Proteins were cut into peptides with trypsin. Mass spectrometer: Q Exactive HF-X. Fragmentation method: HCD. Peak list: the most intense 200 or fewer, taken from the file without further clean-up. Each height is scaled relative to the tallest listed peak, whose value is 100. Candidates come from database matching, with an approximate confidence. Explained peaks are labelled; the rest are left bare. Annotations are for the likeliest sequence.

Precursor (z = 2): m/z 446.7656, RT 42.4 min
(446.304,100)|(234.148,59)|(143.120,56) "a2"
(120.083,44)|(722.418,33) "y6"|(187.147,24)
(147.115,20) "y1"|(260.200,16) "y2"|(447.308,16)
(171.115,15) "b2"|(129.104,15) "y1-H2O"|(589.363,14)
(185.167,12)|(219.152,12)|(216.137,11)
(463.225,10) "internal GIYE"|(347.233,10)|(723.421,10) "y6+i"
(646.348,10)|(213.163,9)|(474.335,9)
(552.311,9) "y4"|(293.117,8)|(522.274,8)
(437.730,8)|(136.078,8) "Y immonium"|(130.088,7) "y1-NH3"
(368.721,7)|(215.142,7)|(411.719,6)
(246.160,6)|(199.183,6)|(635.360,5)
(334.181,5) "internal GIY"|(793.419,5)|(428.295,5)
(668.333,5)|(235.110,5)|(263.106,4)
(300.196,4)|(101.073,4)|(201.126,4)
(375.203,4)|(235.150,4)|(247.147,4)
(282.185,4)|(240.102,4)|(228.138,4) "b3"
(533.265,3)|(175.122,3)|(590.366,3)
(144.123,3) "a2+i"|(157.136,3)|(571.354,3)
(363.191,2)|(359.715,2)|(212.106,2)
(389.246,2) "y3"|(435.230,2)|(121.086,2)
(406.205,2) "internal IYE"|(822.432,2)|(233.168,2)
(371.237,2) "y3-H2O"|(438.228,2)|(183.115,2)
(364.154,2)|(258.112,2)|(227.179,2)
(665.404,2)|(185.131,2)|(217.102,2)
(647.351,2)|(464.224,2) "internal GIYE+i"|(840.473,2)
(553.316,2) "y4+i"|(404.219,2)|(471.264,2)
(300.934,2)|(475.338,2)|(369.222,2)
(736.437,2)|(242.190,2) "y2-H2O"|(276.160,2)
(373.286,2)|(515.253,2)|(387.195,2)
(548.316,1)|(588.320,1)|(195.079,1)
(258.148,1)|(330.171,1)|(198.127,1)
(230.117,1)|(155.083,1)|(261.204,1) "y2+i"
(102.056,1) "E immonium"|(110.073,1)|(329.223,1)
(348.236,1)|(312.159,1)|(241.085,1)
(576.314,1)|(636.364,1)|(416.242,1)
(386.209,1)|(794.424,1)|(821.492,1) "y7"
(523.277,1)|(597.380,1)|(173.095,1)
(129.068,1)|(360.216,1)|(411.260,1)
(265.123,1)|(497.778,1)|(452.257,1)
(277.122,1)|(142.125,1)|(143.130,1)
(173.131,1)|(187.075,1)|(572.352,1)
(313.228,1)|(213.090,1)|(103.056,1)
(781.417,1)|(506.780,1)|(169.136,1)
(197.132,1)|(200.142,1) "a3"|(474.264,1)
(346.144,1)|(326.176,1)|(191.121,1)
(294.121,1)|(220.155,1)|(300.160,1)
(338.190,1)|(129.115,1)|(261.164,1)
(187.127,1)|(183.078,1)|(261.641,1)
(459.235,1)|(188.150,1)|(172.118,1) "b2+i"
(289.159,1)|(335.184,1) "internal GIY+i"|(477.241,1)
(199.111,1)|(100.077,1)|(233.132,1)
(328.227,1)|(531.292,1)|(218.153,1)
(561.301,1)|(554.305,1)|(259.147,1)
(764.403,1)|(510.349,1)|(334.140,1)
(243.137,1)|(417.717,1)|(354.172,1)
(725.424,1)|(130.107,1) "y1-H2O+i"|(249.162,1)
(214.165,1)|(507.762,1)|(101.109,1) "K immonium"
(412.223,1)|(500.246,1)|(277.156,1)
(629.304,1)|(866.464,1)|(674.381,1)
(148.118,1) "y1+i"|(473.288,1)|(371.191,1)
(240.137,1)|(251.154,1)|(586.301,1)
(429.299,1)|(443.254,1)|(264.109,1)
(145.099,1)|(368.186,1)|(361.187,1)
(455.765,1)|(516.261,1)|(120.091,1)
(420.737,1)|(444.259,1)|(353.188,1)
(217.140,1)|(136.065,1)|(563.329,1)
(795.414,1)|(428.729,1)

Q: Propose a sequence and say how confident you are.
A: AVGIYEIK
Estimated confidence: very high, 99%
Could also be: none found
Looks chimeric with: TLLATDQSHLLK [z=3] - b2 215.14 | b3 328.23 | y3 373.29 | y4 510.35 | y5 597.38 | y7 840.47